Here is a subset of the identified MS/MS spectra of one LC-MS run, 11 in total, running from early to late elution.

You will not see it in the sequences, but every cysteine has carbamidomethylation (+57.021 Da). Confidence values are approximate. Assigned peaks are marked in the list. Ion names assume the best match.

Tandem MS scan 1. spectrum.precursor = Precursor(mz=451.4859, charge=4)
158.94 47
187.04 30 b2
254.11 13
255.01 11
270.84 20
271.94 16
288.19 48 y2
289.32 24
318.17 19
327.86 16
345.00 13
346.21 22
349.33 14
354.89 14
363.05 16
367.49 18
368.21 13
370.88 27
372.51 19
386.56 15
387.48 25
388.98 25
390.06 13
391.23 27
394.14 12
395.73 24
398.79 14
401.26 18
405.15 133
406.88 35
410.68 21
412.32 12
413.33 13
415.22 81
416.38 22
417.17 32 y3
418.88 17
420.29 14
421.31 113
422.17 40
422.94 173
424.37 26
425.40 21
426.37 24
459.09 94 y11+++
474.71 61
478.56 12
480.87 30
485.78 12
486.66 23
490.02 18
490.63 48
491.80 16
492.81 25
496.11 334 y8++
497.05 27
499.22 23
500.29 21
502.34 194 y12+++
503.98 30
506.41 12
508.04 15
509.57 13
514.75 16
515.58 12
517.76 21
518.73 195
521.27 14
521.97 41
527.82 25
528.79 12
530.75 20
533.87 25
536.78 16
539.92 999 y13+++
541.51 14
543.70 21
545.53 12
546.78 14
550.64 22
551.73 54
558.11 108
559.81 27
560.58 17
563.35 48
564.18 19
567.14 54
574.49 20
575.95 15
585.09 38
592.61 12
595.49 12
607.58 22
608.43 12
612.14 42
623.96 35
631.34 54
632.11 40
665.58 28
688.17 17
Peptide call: DAIEKKQFAHAM(ox)ELR
How sure: 99%
Molecular formula: C78H127N23O24S; Backbone bonds with an ion: 6 of 14; Observed mass: 1801.914 Da

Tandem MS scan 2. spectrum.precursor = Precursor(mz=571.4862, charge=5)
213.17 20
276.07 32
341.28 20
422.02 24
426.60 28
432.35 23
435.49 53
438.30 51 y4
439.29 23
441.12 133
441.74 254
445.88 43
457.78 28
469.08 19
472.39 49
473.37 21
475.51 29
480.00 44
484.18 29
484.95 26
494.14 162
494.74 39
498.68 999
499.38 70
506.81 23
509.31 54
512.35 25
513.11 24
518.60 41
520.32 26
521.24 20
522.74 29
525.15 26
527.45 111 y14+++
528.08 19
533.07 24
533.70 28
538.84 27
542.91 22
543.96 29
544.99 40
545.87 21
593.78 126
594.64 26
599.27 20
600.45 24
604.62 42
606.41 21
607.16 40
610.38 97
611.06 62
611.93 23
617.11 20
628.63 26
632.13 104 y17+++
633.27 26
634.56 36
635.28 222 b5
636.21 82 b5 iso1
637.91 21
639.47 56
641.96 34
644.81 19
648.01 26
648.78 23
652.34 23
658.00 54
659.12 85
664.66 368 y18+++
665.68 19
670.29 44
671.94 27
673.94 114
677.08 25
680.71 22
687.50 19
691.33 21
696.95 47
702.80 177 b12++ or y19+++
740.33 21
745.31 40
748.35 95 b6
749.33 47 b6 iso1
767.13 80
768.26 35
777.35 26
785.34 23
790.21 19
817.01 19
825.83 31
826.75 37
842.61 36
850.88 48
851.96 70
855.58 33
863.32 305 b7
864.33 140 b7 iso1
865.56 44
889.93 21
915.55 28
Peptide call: DREAYIDPDKAEESRVKGNELFKSG
How sure: 99%
Molecular formula: C122H193N35O44; Backbone bonds with an ion: 6 of 24; Observed mass: 2852.395 Da

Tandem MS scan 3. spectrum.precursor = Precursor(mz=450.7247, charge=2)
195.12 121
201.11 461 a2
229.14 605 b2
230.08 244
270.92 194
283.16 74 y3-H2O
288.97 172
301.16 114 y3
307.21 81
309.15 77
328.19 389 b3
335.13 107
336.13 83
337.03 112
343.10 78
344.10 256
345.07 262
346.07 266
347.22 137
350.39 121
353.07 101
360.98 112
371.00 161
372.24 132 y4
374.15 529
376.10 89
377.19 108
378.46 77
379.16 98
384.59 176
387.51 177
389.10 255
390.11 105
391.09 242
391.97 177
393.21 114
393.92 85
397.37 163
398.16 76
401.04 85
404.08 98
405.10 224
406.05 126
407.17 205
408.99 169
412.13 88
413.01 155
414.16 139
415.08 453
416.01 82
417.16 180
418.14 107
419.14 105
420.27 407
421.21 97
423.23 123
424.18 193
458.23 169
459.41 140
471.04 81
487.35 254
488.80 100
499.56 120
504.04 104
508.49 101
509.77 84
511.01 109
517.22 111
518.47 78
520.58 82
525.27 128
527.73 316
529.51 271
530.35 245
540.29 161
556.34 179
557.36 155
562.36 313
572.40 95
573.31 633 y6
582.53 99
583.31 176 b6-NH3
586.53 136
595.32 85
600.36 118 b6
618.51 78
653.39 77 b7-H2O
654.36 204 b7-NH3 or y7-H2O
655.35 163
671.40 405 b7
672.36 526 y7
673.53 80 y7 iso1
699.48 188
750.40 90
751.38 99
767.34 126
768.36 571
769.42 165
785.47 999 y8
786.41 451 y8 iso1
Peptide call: DLVNSAANP
How sure: 95%
Molecular formula: C37H61N11O15; Backbone bonds with an ion: 6 of 8; Observed mass: 899.435 Da

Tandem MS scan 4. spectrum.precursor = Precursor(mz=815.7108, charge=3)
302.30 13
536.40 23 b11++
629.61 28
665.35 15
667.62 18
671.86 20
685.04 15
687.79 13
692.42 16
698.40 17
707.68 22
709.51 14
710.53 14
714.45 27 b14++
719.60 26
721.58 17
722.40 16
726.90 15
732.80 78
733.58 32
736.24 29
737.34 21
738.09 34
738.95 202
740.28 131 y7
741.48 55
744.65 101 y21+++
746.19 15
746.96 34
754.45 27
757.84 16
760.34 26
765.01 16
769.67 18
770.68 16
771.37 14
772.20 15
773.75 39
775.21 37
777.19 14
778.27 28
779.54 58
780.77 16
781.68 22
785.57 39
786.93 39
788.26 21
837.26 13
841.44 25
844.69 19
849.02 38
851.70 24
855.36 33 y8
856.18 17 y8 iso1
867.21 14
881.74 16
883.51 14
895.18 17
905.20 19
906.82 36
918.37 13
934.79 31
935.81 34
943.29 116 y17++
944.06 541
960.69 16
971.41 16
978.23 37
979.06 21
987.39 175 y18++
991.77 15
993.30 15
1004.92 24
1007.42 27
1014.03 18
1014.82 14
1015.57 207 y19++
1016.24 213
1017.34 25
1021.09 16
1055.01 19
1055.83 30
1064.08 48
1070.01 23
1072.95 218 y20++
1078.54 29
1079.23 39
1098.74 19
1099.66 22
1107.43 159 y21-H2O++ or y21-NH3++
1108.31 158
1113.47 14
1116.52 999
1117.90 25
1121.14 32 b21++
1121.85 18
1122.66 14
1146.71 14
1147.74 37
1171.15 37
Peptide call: DVSNGSPSIITNKNYDPSHDVEG
How sure: 99%
Molecular formula: C102H157N29O41; Backbone bonds with an ion: 10 of 22; Observed mass: 2444.111 Da

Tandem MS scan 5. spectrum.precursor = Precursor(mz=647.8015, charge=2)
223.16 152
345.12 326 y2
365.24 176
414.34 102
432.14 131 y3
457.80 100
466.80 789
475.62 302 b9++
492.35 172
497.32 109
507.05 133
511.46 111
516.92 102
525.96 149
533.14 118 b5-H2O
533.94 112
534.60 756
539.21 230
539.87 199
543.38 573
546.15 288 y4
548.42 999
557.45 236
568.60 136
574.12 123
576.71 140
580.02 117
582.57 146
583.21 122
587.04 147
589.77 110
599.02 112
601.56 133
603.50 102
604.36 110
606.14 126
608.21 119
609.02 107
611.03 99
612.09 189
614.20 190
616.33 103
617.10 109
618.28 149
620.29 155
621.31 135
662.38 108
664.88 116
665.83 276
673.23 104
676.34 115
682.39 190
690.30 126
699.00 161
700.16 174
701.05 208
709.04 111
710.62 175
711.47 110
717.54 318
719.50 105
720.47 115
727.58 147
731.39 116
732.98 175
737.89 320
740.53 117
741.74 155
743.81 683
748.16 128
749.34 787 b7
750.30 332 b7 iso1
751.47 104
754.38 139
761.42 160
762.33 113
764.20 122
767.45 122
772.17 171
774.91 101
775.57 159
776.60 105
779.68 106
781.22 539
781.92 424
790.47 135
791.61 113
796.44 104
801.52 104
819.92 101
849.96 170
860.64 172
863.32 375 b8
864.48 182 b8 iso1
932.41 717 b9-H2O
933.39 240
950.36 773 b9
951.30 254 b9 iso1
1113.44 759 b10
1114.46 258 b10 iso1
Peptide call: DGYKSVVNSYY
How sure: 90%
Molecular formula: C59H83N13O20; Backbone bonds with an ion: 4 of 10; Observed mass: 1293.588 Da

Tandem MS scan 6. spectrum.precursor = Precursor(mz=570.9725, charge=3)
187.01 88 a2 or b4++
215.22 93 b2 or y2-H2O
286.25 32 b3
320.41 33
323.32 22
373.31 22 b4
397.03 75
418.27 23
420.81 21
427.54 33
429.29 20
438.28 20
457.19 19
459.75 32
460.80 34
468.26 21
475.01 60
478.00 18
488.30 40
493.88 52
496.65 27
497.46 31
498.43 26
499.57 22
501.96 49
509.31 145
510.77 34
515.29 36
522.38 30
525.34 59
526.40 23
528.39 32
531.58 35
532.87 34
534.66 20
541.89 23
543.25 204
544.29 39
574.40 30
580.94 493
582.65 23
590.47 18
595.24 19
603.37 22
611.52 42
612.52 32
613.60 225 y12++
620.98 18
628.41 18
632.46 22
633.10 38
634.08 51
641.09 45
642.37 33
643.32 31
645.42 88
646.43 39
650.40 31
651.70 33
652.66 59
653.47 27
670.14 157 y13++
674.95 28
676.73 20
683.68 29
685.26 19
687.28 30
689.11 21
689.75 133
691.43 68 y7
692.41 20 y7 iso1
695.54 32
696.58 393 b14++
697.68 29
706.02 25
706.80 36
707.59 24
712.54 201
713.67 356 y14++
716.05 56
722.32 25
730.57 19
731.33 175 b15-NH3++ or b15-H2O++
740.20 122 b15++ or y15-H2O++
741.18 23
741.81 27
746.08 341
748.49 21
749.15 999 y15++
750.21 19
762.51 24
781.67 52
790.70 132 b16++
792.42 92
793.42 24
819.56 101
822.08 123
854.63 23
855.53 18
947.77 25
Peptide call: DVASLSRAGYGKVSSTL
How sure: 99%
Molecular formula: C73H123N21O26; Backbone bonds with an ion: 7 of 16; Observed mass: 1709.896 Da

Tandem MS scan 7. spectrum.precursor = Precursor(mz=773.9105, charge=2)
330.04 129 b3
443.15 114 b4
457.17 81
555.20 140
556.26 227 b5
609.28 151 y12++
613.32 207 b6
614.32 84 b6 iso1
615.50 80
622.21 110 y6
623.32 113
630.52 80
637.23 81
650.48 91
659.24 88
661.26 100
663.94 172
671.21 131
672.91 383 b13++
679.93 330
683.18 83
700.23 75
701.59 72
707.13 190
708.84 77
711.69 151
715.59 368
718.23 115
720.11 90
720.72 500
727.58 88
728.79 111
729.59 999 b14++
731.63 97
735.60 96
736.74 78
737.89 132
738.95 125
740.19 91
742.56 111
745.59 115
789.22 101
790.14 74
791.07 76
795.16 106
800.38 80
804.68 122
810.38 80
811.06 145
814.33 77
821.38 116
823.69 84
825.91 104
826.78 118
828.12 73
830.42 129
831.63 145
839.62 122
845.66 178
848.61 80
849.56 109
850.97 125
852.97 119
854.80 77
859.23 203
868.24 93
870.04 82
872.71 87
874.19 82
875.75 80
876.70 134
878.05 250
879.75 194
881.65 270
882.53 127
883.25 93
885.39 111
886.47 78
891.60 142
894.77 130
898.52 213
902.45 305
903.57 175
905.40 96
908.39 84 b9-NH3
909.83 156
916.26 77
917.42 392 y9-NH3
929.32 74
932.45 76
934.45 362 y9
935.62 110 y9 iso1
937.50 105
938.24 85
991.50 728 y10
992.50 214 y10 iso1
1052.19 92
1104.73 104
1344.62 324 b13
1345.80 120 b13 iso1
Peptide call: DVDLLGPTNGKYALA
How sure: 99%
Molecular formula: C69H111N17O23; Backbone bonds with an ion: 7 of 14; Observed mass: 1545.806 Da

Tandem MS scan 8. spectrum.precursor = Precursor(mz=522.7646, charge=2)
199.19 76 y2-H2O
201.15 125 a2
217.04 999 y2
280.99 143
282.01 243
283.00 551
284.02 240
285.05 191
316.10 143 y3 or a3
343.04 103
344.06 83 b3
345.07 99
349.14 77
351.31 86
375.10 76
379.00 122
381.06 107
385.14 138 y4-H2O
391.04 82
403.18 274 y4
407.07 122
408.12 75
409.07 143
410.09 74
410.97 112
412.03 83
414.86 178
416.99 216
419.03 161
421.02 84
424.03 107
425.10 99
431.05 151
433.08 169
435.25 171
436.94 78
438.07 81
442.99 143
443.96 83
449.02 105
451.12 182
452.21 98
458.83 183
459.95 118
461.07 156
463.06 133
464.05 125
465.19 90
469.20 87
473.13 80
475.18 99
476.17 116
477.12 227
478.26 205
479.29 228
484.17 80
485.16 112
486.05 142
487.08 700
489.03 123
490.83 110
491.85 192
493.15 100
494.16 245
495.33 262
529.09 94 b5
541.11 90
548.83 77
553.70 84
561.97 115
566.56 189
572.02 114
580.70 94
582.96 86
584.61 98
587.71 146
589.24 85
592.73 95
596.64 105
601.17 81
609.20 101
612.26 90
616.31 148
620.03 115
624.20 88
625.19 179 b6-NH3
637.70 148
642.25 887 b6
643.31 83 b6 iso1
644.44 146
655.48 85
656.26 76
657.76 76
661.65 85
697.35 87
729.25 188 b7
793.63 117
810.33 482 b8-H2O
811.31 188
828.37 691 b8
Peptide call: DLDNALSVPT
How sure: 99%
Molecular formula: C44H73N11O18; Backbone bonds with an ion: 5 of 9; Observed mass: 1043.515 Da

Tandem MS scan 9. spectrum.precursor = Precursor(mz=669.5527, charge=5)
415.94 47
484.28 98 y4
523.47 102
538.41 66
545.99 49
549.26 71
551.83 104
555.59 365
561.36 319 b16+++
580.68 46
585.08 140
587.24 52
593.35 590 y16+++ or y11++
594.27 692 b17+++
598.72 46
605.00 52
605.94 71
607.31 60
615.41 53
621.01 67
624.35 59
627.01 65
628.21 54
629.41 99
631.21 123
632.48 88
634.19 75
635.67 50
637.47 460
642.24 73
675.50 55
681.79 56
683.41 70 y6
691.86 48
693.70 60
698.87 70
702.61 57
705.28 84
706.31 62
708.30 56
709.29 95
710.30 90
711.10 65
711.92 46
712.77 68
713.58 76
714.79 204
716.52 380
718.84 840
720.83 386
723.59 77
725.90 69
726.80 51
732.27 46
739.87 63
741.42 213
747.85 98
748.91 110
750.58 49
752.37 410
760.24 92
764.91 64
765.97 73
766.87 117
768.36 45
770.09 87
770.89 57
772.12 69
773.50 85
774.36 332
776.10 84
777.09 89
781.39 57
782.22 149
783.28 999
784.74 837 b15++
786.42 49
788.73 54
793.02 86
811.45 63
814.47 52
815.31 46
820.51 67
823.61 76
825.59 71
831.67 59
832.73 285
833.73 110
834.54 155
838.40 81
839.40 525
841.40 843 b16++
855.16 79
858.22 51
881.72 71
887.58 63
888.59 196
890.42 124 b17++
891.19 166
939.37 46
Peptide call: DERKKAGGPGITVEELVESYGKIGFQATNLH
How sure: 99%
Molecular formula: C147H235N41O48; Backbone bonds with an ion: 5 of 30; Observed mass: 3342.727 Da

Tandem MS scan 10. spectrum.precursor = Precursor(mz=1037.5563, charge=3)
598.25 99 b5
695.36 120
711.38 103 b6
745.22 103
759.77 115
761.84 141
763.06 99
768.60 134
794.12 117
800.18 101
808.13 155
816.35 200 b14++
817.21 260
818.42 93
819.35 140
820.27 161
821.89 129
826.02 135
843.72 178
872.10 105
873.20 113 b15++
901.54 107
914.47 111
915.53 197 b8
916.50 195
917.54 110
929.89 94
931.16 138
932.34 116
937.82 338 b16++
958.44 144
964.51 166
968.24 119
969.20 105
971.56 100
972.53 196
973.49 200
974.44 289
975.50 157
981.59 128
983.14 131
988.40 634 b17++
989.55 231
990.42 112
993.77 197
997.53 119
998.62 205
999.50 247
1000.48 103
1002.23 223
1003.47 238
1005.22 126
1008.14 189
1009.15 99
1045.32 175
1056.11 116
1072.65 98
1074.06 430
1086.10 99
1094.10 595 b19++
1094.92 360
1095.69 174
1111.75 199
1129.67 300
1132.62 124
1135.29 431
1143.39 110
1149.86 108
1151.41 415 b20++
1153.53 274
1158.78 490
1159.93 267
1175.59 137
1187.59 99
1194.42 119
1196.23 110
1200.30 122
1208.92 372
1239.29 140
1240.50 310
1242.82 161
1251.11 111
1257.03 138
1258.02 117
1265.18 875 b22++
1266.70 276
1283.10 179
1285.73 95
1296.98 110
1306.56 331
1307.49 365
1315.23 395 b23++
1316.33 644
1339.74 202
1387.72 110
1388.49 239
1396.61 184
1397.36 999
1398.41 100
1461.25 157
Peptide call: DNVIRLGFTPKFKDIETLVNNLTYQTA
How sure: 99%
Molecular formula: C141H224N36O43; Backbone bonds with an ion: 11 of 26; Observed mass: 3109.647 Da

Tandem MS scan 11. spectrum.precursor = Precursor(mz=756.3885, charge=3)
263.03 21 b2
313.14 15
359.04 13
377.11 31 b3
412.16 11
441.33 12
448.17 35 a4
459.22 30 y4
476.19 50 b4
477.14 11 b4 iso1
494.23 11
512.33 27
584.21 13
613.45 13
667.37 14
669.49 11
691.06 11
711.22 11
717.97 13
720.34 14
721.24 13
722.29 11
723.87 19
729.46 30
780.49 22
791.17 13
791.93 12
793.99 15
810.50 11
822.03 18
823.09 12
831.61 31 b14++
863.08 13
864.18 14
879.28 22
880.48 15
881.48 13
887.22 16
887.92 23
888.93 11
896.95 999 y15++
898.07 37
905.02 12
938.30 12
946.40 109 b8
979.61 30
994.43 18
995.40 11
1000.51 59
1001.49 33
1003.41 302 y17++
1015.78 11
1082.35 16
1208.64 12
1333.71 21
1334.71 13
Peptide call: DM(ox)NVPLIFINTLHHFPETL
How sure: 99%
Molecular formula: C105H159N25O29S; Backbone bonds with an ion: 6 of 18; Observed mass: 2266.144 Da

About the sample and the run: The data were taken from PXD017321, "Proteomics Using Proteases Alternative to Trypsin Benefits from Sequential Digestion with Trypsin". The biological material was derived from Schizosaccharomyces pombe OY26. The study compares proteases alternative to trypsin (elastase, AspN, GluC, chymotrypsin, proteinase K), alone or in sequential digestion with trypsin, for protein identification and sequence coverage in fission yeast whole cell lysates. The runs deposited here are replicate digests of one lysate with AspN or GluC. Sample details: strain: oy26; material: whole cell lysate; extract: in-gel digest with AspN. The digesting enzyme was Asp-N. Acquisition details: instrument LTQ Orbitrap Elite, fragmentation CID. The fragment scans are low resolution (about ±0.5 m/z).